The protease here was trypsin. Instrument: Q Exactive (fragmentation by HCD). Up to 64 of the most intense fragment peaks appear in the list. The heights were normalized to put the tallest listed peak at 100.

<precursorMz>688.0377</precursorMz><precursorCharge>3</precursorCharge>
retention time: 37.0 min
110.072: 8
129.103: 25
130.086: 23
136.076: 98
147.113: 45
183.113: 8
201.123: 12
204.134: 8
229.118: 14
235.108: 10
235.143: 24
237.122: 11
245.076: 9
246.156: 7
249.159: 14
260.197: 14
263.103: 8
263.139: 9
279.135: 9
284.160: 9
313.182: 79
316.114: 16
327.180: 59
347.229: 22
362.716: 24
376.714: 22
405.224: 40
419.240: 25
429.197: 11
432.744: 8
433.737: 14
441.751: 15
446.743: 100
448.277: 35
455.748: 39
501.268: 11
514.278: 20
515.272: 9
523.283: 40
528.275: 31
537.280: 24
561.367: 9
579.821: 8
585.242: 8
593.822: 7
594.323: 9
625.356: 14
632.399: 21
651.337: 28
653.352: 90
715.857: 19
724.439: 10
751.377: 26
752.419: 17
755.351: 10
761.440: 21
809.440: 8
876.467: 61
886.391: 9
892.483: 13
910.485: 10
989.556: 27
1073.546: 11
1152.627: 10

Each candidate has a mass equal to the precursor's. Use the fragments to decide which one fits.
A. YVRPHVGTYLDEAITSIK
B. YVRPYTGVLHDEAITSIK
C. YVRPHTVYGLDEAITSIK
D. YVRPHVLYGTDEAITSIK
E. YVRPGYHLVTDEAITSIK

A = YVRPHVGTYLDEAITSIK.

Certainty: 0.99
Ions assigned: b8-H2O^2 at 446.743, immonium Y at 136.076, b5 at 653.352, y8 at 876.467, b5^2 at 327.180, y1 at 147.113, b7^2 at 405.224, b8^2 at 455.748, y4 at 448.277, b9-H2O^2 at 528.275, b11^2 at 651.337, y9 at 989.556, b13^2 at 751.377, b3 at 419.240, y1-H2O at 129.103, a2 at 235.143, b9^2 at 537.280, y1-NH3 at 130.086, y3 at 347.229, b6^2 at 376.714, y7 at 761.440, y6 at 632.399, b12^2 at 715.857, b6 at 752.419, int DEA at 316.114, y2 at 260.197, int LD at 229.118, a5 at 625.356, b8-H2O at 892.483, int SI at 201.123, int LDEA at 429.197, b9 at 1073.546, b8 at 910.485, y5 at 561.367, int DE at 245.076, b2 at 263.139, b10^2 isotope at 594.323, immonium H at 110.072, int SI-H2O at 183.113, b7 at 809.440, b10^2 at 593.822